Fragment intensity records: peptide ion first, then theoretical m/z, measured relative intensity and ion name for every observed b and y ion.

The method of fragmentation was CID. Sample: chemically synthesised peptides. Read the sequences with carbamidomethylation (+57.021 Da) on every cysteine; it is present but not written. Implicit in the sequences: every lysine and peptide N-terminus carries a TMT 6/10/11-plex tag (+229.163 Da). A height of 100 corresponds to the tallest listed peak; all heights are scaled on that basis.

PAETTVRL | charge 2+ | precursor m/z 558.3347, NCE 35
[492.787,100] [b7^2]
[628.350,53] [b4]
[488.319,40] [y4]
[729.398,33] [b5]
[527.303,27] [b3]
[828.466,27] [b6]
[589.367,13] [y5]

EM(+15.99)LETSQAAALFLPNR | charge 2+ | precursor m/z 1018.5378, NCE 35
[1288.701,100] [y12]
[1187.653,67] [y11]
[386.215,33] [y3]
[499.299,33] [y4]
[646.367,33] [y5]
[748.375,33] [b4]
[759.451,33] [y6]
[830.488,33] [y7]
[901.525,33] [y8]
[972.562,33] [y9]
[1417.743,33] [y13]

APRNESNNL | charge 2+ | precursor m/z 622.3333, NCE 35
[556.786,100] [b8^2]
[943.459,27] [y8]
[399.227,19] [b5^2]
[499.764,17] [b7^2]
[301.207,15] [b1]
[576.262,8] [y5]
[998.522,4] [b7]
[334.706,3] [b4^2]
[442.743,3] [b6^2]
[554.361,2] [b3]
[668.404,2] [b4]
[797.447,2] [b5]
[884.479,2] [b6]
[246.145,1] [y2]

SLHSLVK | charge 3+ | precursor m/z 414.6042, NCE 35
[475.344,100] [y2]
[327.692,92] [b4^2]
[376.276,73] [y1]
[384.234,52] [b5^2]
[284.176,36] [b3^2]
[567.345,24] [b3]
[430.286,23] [b2]
[588.428,23] [y3]
[675.460,19] [y4]
[433.768,13] [b6^2]
[654.377,6] [b4]
[338.234,4] [y4^2]
[238.176,2] [y2^2]
[317.202,2] [b1]
[463.305,2] [y6^2]
[294.718,1] [y3^2]
[406.763,1] [y5^2]

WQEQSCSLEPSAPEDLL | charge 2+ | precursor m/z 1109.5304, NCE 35
[841.430,100] [y8]
[1377.631,96] [b9]
[1248.588,26] [b8]
[970.473,22] [y9]
[586.308,17] [y5]
[1632.753,14] [b12]
[657.345,5] [y6]
[1048.472,3] [b6]
[801.409,2] [b4]
[888.441,2] [b5]
[1135.504,2] [b7]
[1170.589,2] [y11]
[1561.715,2] [b11]
[1083.557,1] [y10]
[1330.620,1] [y12]

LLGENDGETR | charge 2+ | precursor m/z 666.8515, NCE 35
[871.472,100] [b6]
[462.231,84] [y4]
[1057.536,45] [b8]
[276.167,44] [y2]
[642.402,19] [b4]
[990.449,19] [y9]
[343.254,15] [b1]
[456.338,14] [b2]
[877.365,14] [y8]
[691.301,13] [y6]
[756.445,10] [b5]
[1158.584,6] [b9]
[577.258,5] [y5]
[513.360,4] [b3]
[928.494,3] [b7]
[820.343,2] [y7]

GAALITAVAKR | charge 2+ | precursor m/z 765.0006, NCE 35
[542.350,100] [b4]
[874.567,81] [y6]
[429.266,74] [b3]
[655.434,61] [b5]
[987.651,61] [y7]
[358.229,42] [b2]
[677.945,42] [b10^2]
[1100.735,32] [y8]
[1171.772,32] [y9]
[1354.882,32] [b10]
[926.587,29] [b8]
[603.414,26] [y3]
[702.482,23] [y4]
[773.519,23] [y5]
[827.519,23] [b7]
[287.192,19] [b1]
[997.624,19] [b9]
[586.390,13] [y9^2]
[1242.810,13] [y10]
[532.377,10] [y2]
[550.871,6] [y8^2]
[621.908,6] [y10^2]
[494.329,3] [y7^2]